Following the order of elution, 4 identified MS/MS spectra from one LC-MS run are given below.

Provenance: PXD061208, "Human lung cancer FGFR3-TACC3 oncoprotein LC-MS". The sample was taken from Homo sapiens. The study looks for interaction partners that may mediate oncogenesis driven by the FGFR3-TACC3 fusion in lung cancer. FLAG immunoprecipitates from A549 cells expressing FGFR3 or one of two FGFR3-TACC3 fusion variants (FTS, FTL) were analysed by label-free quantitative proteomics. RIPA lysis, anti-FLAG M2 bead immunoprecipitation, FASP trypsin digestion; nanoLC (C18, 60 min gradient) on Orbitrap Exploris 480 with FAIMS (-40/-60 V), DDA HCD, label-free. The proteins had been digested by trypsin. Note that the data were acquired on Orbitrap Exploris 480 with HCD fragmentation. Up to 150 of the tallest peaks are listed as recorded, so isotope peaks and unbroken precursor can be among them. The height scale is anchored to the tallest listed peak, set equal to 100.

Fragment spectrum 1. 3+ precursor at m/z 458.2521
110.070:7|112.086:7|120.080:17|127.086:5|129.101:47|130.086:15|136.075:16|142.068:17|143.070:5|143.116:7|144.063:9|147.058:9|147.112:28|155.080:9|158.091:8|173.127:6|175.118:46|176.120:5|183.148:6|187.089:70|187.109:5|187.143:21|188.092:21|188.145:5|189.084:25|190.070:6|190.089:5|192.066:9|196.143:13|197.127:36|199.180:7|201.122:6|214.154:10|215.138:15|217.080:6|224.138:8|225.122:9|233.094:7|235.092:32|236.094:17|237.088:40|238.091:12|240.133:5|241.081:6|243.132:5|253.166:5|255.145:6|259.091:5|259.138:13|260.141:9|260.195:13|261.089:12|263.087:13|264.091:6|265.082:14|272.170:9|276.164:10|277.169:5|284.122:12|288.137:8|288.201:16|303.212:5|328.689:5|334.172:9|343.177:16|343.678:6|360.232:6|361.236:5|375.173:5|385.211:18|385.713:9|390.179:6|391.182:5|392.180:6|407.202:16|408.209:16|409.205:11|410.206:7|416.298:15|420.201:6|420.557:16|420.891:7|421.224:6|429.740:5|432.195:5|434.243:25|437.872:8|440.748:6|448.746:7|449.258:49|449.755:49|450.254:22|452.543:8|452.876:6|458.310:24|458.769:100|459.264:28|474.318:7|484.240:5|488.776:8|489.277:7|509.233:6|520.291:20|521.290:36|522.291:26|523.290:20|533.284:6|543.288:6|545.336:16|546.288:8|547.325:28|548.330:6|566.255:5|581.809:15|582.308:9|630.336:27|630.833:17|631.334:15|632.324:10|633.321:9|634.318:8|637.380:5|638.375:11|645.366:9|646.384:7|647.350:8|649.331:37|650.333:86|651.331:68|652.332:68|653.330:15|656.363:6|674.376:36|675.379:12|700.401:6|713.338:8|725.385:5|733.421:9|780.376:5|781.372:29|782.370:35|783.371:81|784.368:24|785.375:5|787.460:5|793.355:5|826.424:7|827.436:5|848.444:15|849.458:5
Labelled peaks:
129.101 → y1-H2O
147.112 → y1
547.325 → y4
630.336 → y11^2
434.243 → y3
630.833 → y11^2 iso1
420.557 → y11^3
581.809 → y10^2
848.444 → y7
130.086 → y1-NH3
631.334 → y11^2 iso2
260.195 → y2
733.421 → y6
582.308 → y10^2 iso1
488.776 → y8^2
420.891 → y11^3 iso1
646.384 → y5
826.424 → b8
489.277 → y8^2 iso1
183.148 → a2
421.224 → y11^3 iso2
548.330 → y4 iso1
Putative peptide: IPGEKDSVIC[+71.0371]LK
Conf.: 90%
From protein: Complement decay-accelerating factor (CD55, P08174)

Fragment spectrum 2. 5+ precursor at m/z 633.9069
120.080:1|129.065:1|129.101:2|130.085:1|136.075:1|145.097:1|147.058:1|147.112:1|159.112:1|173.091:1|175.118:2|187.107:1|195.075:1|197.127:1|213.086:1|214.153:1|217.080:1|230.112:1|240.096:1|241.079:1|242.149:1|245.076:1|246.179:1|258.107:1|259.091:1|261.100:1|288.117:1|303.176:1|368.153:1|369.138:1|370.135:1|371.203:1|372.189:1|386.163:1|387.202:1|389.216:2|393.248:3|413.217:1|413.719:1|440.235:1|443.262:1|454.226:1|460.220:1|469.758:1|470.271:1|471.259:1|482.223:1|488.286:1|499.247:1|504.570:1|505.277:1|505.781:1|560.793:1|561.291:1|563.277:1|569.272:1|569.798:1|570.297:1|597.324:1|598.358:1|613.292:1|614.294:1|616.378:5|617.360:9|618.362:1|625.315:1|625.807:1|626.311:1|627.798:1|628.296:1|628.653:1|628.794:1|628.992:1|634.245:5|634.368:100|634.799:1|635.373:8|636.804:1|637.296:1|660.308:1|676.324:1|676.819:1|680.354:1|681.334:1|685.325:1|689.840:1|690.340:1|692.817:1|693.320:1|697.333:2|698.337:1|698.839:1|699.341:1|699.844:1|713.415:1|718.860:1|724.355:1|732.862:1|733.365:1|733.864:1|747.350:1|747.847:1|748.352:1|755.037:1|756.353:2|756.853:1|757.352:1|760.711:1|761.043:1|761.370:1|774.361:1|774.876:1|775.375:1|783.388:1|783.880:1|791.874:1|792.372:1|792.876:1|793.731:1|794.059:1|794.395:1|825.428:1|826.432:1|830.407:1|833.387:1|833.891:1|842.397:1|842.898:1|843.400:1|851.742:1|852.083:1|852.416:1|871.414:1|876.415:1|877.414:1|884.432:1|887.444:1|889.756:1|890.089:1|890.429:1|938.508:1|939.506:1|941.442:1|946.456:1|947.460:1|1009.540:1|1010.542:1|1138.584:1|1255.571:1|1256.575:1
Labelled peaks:
175.118 → y1
756.353 → y12^2
697.333 → y5
369.138 → b3-NH3
791.874 → y13^2
756.853 → y12^2 iso1
842.397 → y14^2
242.149 → int(QI)
825.428 → y6
792.372 → y13^2 iso1
569.798 → y9^2
842.898 → y14^2 iso1
627.798 → b10-H2O^2
698.839 → y11^2
505.277 → y8^2
699.341 → y11^2 iso1
628.296 → b10-H2O^2 iso1
570.297 → y9^2 iso1
761.043 → y19^3 iso1
757.352 → y12^2 iso2
569.272 → y4
241.079 → b2-NH3
760.711 → y19^3
792.876 → y13^2 iso2
214.153 → int(QI-CO)
636.804 → b10^2
843.400 → y14^2 iso2
938.508 → y7
826.432 → y6 iso1
689.840 → y11-H2O^2
625.315 → y10-H2O^2
413.217 → y6^2
698.337 → y5 iso1
794.059 → y20^3 iso1
440.235 → y3
676.324 → b11-H2O^2
258.107 → b2
732.862 → b12-H2O^2
783.388 → b13-H2O^2
505.781 → y8^2 iso1
794.395 → y20^3 iso2
793.731 → y20^3
733.365 → b12-H2O^2 iso1
628.794 → b10-H2O^2 iso2
469.758 → y7^2
145.097 → int(TA-CO)
386.163 → b3
852.083 → y21^3 iso1
1009.540 → y8
230.112 → a2
560.793 → y9-H2O^2
303.176 → y2
890.429 → y22^3 iso2
625.807 → y10-NH3^2
852.416 → y21^3 iso2
626.311 → y10-NH3^2 iso1
240.096 → b2-H2O
368.153 → b3-H2O
690.340 → y11-H2O^2 iso1
245.076 → int(DE)
783.880 → b13-NH3^2
173.091 → int(TA)
1010.542 → y8 iso1
851.742 → y21^3
217.080 → int(DE-CO)
499.247 → b4
482.223 → b4-NH3
833.891 → y14-NH3^2
288.117 → int(TAD)
563.277 → b9-H2O^2
747.847 → y12-NH3^2
890.089 → y22^3 iso1
876.415 → b15-H2O^2
747.350 → y12-H2O^2
1138.584 → y9
259.091 → int(EE)
941.442 → b16-NH3^2
699.844 → y11^2 iso2
939.506 → y7 iso1
1255.571 → b10-NH3
613.292 → b5
685.325 → b11^2
413.719 → y6^2 iso1
733.864 → b12-H2O^2 iso2
561.291 → y9-H2O^2 iso1
1256.575 → b10-NH3 iso1
889.756 → y22^3
833.387 → y14-H2O^2
748.352 → y12-NH3^2 iso1
504.570 → y12^3
Putative peptide: QEQINC[+71.0371]VTREPLTADEEEALKQEHQR
Conf.: 90%
From protein: Bromodomain adjacent to zinc finger domain protein 1A (BAZ1A, Q9NRL2)

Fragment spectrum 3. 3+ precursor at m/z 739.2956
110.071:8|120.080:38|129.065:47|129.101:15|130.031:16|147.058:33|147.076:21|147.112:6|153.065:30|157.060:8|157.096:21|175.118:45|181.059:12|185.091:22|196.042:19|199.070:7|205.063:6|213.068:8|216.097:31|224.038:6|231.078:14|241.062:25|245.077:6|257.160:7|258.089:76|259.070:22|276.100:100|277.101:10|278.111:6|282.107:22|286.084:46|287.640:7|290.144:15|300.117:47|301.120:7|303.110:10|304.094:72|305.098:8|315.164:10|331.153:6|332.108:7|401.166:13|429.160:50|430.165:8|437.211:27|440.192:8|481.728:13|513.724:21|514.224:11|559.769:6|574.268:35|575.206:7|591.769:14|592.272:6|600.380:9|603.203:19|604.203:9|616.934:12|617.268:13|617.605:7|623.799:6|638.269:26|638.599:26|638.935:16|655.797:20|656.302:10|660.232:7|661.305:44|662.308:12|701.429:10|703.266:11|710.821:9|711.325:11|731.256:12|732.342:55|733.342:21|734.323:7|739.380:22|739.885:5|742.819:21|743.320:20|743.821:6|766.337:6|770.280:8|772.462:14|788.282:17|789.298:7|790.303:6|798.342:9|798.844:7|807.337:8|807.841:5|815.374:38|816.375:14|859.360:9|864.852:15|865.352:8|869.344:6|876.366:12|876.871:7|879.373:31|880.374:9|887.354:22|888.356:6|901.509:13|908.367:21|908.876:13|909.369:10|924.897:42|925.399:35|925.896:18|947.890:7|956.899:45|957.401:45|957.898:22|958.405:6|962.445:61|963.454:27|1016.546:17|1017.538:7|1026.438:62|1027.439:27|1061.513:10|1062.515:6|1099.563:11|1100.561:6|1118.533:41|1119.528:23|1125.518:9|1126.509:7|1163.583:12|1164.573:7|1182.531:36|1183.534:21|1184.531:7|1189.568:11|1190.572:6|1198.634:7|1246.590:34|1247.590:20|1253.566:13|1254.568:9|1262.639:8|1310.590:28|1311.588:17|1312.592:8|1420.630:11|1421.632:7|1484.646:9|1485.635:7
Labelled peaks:
276.100 → a2
304.094 → b2
1026.438 → y8
962.445 → y8-CH4SO
732.342 → y6
429.160 → int(PSDE)
129.065 → int(GA)
300.117 → int(PSD)
286.084 → b2-H2O
956.899 → y17^2
175.118 → y1
957.401 → y17^2 iso1
661.305 → y5
924.897 → y17-CH4SO^2
1118.533 → y10-CH4SO
815.374 → y7-CH4SO
120.080 → Imm-F
1182.531 → y10
574.268 → y4
925.399 → y17-CH4SO^2 iso1
1246.590 → y12-CH4SO
879.373 → y7
1310.590 → y12
963.454 → y8-CH4SO iso1
437.211 → y3
1027.439 → y8 iso1
638.269 → y17^3
638.599 → y17^3 iso1
1119.528 → y10-CH4SO iso1
185.091 → int(PS)
282.107 → int(PSD-H2O)
957.898 → y17^2 iso2
742.819 → y13^2
513.724 → y8^2
733.342 → y6 iso1
157.096 → int(GV)
1183.534 → y10 iso1
908.367 → y16^2
1247.590 → y12-CH4SO iso1
743.320 → y13^2 iso1
655.797 → y12^2
603.203 → b5
925.896 → y17-CH4SO^2 iso2
1311.588 → y12 iso1
638.935 → y17^3 iso2
129.101 → int(GV-CO)
290.144 → y2
864.852 → y15^2
816.375 → y7-CH4SO iso1
591.769 → y10^2
1253.566 → y11
481.728 → y8-CH4SO^2
908.876 → y16^2 iso1
662.308 → y5 iso1
876.366 → y16-CH4SO^2
1420.630 → y13-CH4SO
711.325 → y13-CH4SO^2 iso1
1189.568 → y11-CH4SO
514.224 → y8^2 iso1
277.101 → a2 iso1
1061.513 → y9-CH4SO
656.302 → y12^2 iso1
909.369 → y16^2 iso2
303.110 → int(C[+71.0371]GA)
710.821 → y13-CH4SO^2
880.374 → y7 iso1
1254.568 → y11 iso1
1484.646 → y13
798.342 → y14-H2O^2
604.203 → b5 iso1
1125.518 → y9
807.337 → y14^2
305.098 → b2 iso1
110.071 → Imm-H
440.192 → y7^2
865.352 → y15^2 iso1
1312.592 → y12 iso2
430.165 → int(PSDE) iso1
1184.531 → y10 iso2
301.120 → int(PSD) iso1
575.206 → a5
1421.632 → y13-CH4SO iso1
332.108 → int(SDE)
876.871 → y16-CH4SO^2 iso1
798.844 → y14-H2O^2 iso1
947.890 → y17-H2O^2
287.640 → y4^2
743.821 → y13^2 iso2
1062.515 → y9-CH4SO iso1
592.272 → y10^2 iso1
1190.572 → y11-CH4SO iso1
245.077 → int(DE)
331.153 → y5^2
623.799 → y12-CH4SO^2
559.769 → y10-CH4SO^2
958.405 → y17^2 iso3
807.841 → y14^2 iso1
Putative peptide: EC[+71.0371]PSDEC[+71.0371]GAGVFM[+15.9949]ASHFDR
Conf.: 90%
From protein: Ubiquitin-ribosomal protein eS31 fusion protein (RPS27A, P62979)

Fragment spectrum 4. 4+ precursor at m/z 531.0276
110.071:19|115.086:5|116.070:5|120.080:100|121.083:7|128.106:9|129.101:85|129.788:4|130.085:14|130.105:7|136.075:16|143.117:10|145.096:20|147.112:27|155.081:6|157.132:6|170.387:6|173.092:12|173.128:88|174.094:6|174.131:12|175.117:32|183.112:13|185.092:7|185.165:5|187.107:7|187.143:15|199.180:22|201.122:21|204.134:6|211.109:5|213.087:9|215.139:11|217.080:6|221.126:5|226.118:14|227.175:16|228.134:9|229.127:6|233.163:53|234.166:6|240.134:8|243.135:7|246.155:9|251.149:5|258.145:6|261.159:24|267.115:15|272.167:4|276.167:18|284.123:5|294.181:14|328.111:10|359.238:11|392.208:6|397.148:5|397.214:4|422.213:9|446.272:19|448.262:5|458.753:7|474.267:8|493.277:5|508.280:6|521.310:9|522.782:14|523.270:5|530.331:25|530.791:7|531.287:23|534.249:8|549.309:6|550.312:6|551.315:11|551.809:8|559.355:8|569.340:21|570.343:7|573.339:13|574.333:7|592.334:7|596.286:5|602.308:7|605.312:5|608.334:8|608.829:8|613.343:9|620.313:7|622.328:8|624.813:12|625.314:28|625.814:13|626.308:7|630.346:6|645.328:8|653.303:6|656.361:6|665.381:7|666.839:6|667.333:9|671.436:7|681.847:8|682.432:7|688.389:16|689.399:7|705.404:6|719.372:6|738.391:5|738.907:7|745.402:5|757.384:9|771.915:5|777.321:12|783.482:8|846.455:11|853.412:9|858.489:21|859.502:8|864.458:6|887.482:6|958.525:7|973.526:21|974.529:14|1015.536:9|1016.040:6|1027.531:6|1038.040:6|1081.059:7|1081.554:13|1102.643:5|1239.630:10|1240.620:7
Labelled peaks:
120.080 → Imm-F
129.101 → y1-H2O
233.163 → a2
147.112 → y1
261.159 → b2
569.340 → y4
110.071 → Imm-H
276.167 → y2-H2O
130.085 → y1-NH3
294.181 → y2
328.111 → int(PDD)
1239.630 → y10
422.213 → int(VGHQ)
240.134 → int(TVG-H2O)
783.482 → y6
620.313 → y10^2
570.343 → y4 iso1
121.083 → Imm-F iso1
682.432 → y5
130.105 → y1-H2O iso1
1027.531 → y8
258.145 → int(TVG)
234.166 → a2 iso1
392.208 → b7^2
864.458 → b8-H2O
596.286 → b11-H2O^2
Putative peptide: IFTVGHQVPDDETIFKFK
Conf.: 99%
Formula: C100H149N23O28
Bond coverage: 9 of 17
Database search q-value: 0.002
From protein: RNA/RNP complex-1-interacting phosphatase (DUSP11, O75319)